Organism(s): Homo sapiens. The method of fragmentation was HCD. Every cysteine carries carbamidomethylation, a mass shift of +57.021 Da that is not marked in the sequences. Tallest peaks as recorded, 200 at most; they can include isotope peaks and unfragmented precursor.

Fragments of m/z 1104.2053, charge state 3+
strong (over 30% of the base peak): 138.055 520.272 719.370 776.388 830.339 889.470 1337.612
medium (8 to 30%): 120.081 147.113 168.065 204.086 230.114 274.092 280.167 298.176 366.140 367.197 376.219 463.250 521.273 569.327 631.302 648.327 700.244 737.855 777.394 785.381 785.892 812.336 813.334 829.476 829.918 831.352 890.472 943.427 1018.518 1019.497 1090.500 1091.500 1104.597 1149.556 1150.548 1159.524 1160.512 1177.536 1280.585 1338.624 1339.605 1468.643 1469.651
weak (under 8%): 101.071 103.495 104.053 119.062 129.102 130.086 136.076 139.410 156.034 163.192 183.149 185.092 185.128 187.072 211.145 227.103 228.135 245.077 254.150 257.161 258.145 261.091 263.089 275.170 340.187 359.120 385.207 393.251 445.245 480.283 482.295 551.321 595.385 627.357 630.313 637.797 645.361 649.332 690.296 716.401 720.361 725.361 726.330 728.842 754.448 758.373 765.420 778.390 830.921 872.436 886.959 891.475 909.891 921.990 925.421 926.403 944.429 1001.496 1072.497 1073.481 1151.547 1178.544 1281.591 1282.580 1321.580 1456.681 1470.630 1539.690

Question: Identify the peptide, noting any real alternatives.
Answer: ATGEDENILFSPLSIALAMGMMELGAQGSTQK
Estimated confidence: very high, 99%
Also possible: -

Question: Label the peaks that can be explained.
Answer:
* 776.388 = y8
* 520.272 = y5
* 889.470 = y9
* 1337.612 = y13
* 719.370 = y7
* 830.339 = b8
* 1149.556 = y11
* 777.394 = y8 13C
* 280.167 = SPL-H2O internal
* 648.327 = y6
* 1338.624 = y13 13C
* 943.427 = b9
* 1018.518 = y10
* 1177.536 = b11
* 1090.500 = b10
* 376.219 = y3
* 813.334 = b8-NH3
* 1091.500 = b10 13C
* 631.302 = y6-NH3
* 1280.585 = y12
* 1160.512 = b11-NH3
* 812.336 = b8-H2O
* 1468.643 = y14
* 298.176 = SPL internal
* 1159.524 = b11-H2O
* 120.081 = F immonium
* 700.244 = b7-NH3
* 890.472 = y9 13C
* 521.273 = y5 13C
* 463.250 = y4
* 1469.651 = y14 13C
* 147.113 = y1
* 230.114 = b3
* 1456.681 = b14-H2O
* 1072.497 = b10-H2O
* 104.053 = M immonium
* 385.207 = SPLS internal
* 925.421 = b9-H2O
* 1281.591 = y12 13C
* 944.429 = b9 13C
* 275.170 = y2
* 211.145 = PL internal
* 1178.544 = b11 13C
* 130.086 = y1-NH3
* 183.149 = PL-CO internal
* 129.102 = y1-H2O
* 926.403 = b9-NH3
* 185.128 = IA internal
* 758.373 = y8-H2O
* 1073.481 = b10-NH3
* 872.436 = y9-NH3
* 649.332 = y6 13C
* 1539.690 = y15
* 482.295 = PLSIA internal
* 258.145 = y2-NH3
* 101.071 = Q immonium
* 630.313 = y6-H2O
* 228.135 = NI internal
* 257.161 = y2-H2O
* 726.330 = y14-NH3^2
* 891.475 = y9 13C2
* 445.245 = y9^2
* 187.072 = GE internal
* 261.091 = ME internal
* 1001.496 = y10-NH3
* 245.077 = ED internal
* 263.089 = MM internal
* 185.092 = SP internal
* 359.120 = DEN internal

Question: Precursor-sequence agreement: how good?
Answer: Calculation gives m/z 1104.2050, hence an error of +0.3 ppm.

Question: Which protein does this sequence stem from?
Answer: Neuroserpin (SERPINI1, Q99574), residues 39 to 70.

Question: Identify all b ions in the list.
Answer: b3, b8, b9, b10 and b11.